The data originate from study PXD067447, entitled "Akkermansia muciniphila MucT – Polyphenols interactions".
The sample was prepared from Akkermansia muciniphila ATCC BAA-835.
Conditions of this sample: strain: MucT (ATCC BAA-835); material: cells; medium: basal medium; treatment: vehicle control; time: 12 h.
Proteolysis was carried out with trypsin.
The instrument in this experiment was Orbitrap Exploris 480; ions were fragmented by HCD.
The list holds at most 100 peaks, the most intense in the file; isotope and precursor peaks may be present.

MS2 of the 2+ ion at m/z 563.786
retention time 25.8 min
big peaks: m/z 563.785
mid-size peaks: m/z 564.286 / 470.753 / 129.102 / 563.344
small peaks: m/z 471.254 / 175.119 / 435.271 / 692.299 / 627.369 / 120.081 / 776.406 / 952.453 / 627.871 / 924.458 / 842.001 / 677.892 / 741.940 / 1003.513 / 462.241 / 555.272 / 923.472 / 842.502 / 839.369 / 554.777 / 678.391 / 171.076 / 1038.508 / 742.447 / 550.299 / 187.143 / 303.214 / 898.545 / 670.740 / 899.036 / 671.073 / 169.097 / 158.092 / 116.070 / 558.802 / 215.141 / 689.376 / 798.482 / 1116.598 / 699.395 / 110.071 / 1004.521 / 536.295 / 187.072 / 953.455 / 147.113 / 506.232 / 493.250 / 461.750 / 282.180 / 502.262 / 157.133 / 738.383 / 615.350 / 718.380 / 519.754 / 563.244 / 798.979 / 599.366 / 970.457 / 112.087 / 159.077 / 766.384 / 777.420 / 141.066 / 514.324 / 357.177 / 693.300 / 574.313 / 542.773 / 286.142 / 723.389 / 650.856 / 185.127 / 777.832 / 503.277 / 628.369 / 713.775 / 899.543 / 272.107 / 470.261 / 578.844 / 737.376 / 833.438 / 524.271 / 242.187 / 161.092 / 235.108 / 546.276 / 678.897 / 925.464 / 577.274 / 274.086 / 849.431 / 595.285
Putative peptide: ADFSRDFLR
Confidence: 99%
Chemical formula: C50H75N15O15 | Explained intensity: 68% | Backbone bonds with an ion: 5 of 8 | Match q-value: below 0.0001 | Precursor neutral mass: 1125.557 Da
Fragment annotation: Imm-R-17 112.087 | Imm-F 120.081 | y1-17 158.092 | a2 159.077 | y1 175.119 | b2 187.072 | int. FS 235.108 | y3 435.271 | y7-18(2+) 461.750 | y7-17(2+) 462.241 | y7(2+) 470.753 | y7(2+) iso1 471.254 | int. DFSR 506.232 | y8-17(2+) 519.754 | y4 550.299 | parent-18(2+) 554.777 | parent-17(2+) 555.272 | parent(2+) 563.785 | parent(2+) iso1 564.286 | b5 577.274 | y5-17 689.376 | b6 692.299 | b6 iso1 693.300 | y6-17 776.406 | b7 839.369 | y7-17 923.472 | a8 924.458 | a8 iso1 925.464 | b8 952.453 | b8 iso1 953.455 | y8-17 1038.508
Probable co-eluting peptide: LADVAIIGTQDDYHYAPCRK/4 at m/z 563.03, with y1 147.113 | b2 185.127 | y2 303.214 | b5 470.261 | y4 503.277 | y5 574.313 | y6 737.376